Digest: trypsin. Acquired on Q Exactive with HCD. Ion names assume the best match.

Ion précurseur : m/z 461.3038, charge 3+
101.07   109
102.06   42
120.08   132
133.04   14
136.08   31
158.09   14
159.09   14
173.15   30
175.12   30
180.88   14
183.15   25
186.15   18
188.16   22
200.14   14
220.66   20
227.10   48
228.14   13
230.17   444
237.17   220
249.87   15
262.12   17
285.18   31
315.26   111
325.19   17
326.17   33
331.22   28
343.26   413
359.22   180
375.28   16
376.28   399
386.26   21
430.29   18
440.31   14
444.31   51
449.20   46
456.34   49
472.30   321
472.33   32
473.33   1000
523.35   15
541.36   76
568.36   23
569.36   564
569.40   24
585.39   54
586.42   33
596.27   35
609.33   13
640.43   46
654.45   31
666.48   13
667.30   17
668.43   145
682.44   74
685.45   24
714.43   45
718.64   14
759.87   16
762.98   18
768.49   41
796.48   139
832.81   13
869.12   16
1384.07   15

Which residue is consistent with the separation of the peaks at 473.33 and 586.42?
The residue matching the gap of 113.09 is leucine or isoleucine (L/I), residue mass 113.08.

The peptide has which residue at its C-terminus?
K = lysine.

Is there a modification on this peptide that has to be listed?
Yes, it has a TMT 6/10/11-plex tag on the N-terminus and a TMT 6/10/11-plex tag on K8.

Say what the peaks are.
y(1)+: 376.28
y(2)+: 473.33
y(2)++: 237.17
y(3)+: 586.42
b(1)+: 343.26
b(2)+: 440.31
b(3)+: 569.36
b(4)+: 668.43
b(5)+: 796.48
a(1)+: 315.26
a(3)+: 541.36
a(4)+: 640.43
a(5)+: 768.49
internal VQ-CO: 200.14
internal PE: 227.10
internal VQ: 228.14
internal PEV: 326.17
Imm-Q: 101.07
Imm-E: 102.06
cleaved tag: 230.17

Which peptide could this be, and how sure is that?
  (+229.16)-LPEVQLPK(+229.16): secure, 99%

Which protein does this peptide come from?
Periaxin (Prx, O55103, Mus musculus), residues 466 to 473.

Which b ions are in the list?
b1, b2, b3, b4 and b5.

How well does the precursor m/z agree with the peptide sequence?
The error is +10.8 ppm, given a calculated m/z of 461.2988.

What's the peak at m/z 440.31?
m/z 440.31 is due to b(2)+, that is, the first 2 residues (LP), charge 1+.